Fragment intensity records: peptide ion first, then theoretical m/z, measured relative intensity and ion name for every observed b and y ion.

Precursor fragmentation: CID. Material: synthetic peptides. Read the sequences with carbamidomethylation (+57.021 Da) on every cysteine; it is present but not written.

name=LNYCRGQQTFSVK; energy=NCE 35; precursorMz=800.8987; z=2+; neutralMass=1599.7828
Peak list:
228.134:61(b2)  246.181:142(y2)  333.213:517(y3)
355.198:34(y6^2+)  391.198:131(b3)  419.227:22(y7^2+)
447.738:27(y8^2+)  480.282:406(y4)  551.228:43(b4)
561.261:258(b9^2+)  581.329:519(y5)  605.803:147(y10^2+)
634.796:84(b10^2+)  678.312:420(b11^2+)  687.335:739(y11^2+)
707.329:369(b5)  709.388:389(y6)  727.846:145(b12^2+)
744.357:419(y12^2+)  764.351:173(b6)  837.446:51(y7)
892.409:579(b7)  894.468:533(y8)  1020.468:912(b8)
1050.569:115(y9)  1121.516:563(b9)  1210.600:149(y10)
1268.584:990(b10)  1355.616:588(b11)  1373.663:98(y11)
1454.685:999(b12)  1487.706:4(y12)

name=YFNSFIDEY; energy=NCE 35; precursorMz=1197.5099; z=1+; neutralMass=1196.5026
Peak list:
425.182:110(b3)  426.151:38(y3)  512.214:92(b4)
539.235:51(y4)  659.282:341(b5)  686.303:126(y5)
772.366:524(b6)  773.335:108(y6)  887.378:647(y7)
887.393:647(b7)  1016.436:999(b8)  1034.447:28(y8)

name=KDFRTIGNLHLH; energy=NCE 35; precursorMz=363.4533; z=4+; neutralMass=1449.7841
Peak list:
135.084:1(y2^2+)  136.078:1(y3^3+)  156.077:49(y1)
183.104:2(b4^3+)  196.102:1(b3^2+)  203.614:44(y3^2+)
216.787:7(b5^3+)  230.794:2(y6^3+)  244.129:32(b2)
254.482:1(b6^3+)  260.156:39(y4^2+)  268.489:2(y7^3+)
269.161:50(y2)  273.489:1(b7^3+)  274.153:8(b4^2+)
302.171:3(y8^3+)  311.503:1(b8^3+)  317.177:10(y5^2+)
345.688:26(y6^2+)  394.884:17(b10^3+)  403.228:999(y10^3+)
406.220:82(y3)  409.730:12(b7^2+)  432.579:107(b11^3+)
441.570:706(y11^3+)  452.754:9(y8^2+)  466.751:49(b8^2+)
519.304:19(y4)  523.293:13(b9^2+)  530.804:10(y9^2+)
547.299:1(b4)  591.823:12(b10^2+)  604.338:1(y10^2+)
633.347:12(y5)  648.346:1(b5)  648.365:1(b11^2+)
690.368:30(y6)  761.430:1(b6)  803.452:2(y7)
818.452:1(b7)  932.495:1(b8)  1045.579:1(b9)

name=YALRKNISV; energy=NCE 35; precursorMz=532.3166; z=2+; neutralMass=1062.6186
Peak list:
205.118:202(y2)  235.108:279(b2)  280.674:1(y5^2+)
316.698:21(b5^2+)  318.202:35(y3)  348.192:53(b3)
358.724:3(y6^2+)  373.719:187(b6^2+)  415.266:277(y7^2+)
430.261:999(b7^2+)  432.245:21(y4)  450.785:504(y8^2+)
473.777:916(b8^2+)  504.293:177(b4)  560.340:80(y5)
632.388:284(b5)  716.441:72(y6)  746.431:215(b6)
829.525:151(y7)  859.515:439(b7)  900.562:11(y8)
946.547:19(b8)

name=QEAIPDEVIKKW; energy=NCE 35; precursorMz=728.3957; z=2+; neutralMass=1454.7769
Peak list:
205.097:5(y1)  258.108:45(b2)  329.146:130(b3)
333.192:118(y2)  442.230:129(b4)  459.258:4(y7^2+)
461.287:88(y3)  507.785:304(y8^2+)  539.282:2(b5)
562.303:5(b10^2+)  564.327:31(y9^2+)  574.371:57(y4)
599.845:63(y10^2+)  626.351:164(b11^2+)  654.309:58(b6)
664.366:28(y11^2+)  673.440:52(y5)  783.352:8(b7)
802.482:222(y6)  882.420:25(b8)  917.509:17(y7)
995.504:40(b9)  1014.562:999(y8)  1123.599:28(b10)
1127.646:36(y9)  1198.683:69(y10)  1251.694:12(b11)
1327.726:2(y11)

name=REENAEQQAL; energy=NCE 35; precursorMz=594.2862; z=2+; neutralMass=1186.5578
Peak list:
203.139:51(y2)  286.151:6(b2)  300.640:1(b5^2+)
331.198:40(y3)  365.162:10(b6^2+)  415.194:18(b3)
429.191:31(b7^2+)  459.256:53(y4)  493.220:157(b8^2+)
528.739:999(b9^2+)  529.237:999(b4)  588.299:1(y5)
600.274:23(b5)  659.336:12(y6)  729.316:130(b6)
773.379:10(y7)  857.375:109(b7)  902.421:4(y8)
985.433:157(b8)  1056.470:14(b9)

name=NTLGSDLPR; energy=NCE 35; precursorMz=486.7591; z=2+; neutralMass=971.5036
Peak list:
175.119:17(y1)  216.098:333(b2)  272.172:156(y2)
294.161:4(y5^2+)  322.672:3(y6^2+)  329.182:248(b3)
379.214:51(y7^2+)  385.256:78(y3)  386.203:69(b4)
429.738:40(y8^2+)  473.235:35(b5)  500.283:67(y4)
587.315:108(y5)  588.262:60(b6)  644.336:999(y6)
701.346:60(b7)  757.420:673(y7)  798.399:5(b8)
858.468:2(y8)

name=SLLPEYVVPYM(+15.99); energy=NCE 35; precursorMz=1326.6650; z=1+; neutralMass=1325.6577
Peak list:
411.260:1(b4)  426.169:160(y3)  525.238:148(y4)
540.303:6(b5)  624.306:19(y5)  703.366:27(b6)
787.370:22(y6)  802.435:125(b7)  901.503:999(b8)
916.412:1(y7)  998.556:23(b9)  1013.465:230(y8)
1126.549:48(y9)  1161.619:127(b10)  1239.633:1(y10)

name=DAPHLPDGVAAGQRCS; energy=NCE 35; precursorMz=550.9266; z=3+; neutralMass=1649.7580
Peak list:
187.071:11(b2)  211.095:4(b4^2+)  266.081:55(y2)
275.624:21(y4^2+)  284.124:9(b3)  304.134:73(y5^2+)
316.164:10(b6^2+)  339.653:214(y6^2+)  375.172:392(y7^2+)
402.188:23(b8^2+)  421.183:17(b4)  422.182:134(y3)
424.706:23(y8^2+)  451.722:320(b9^2+)  453.217:32(y9^2+)
487.241:643(b10^2+)  510.730:54(y10^2+)  522.759:942(b11^2+)
534.267:95(b5)  559.256:9(y11^2+)  607.262:999(y5)
615.299:166(b13^2+)  615.798:166(y12^2+)  631.320:22(b6)
678.299:401(y6)  684.328:33(y13^2+)  693.350:301(b14^2+)
732.854:56(y14^2+)  746.347:47(b7)  749.336:175(y7)
768.373:22(y15^2+)  773.365:280(b15^2+)  803.368:25(b8)
848.404:5(y8)  902.437:239(b9)  905.426:4(y9)
973.474:112(b10)  1044.511:25(b11)  1101.532:6(b12)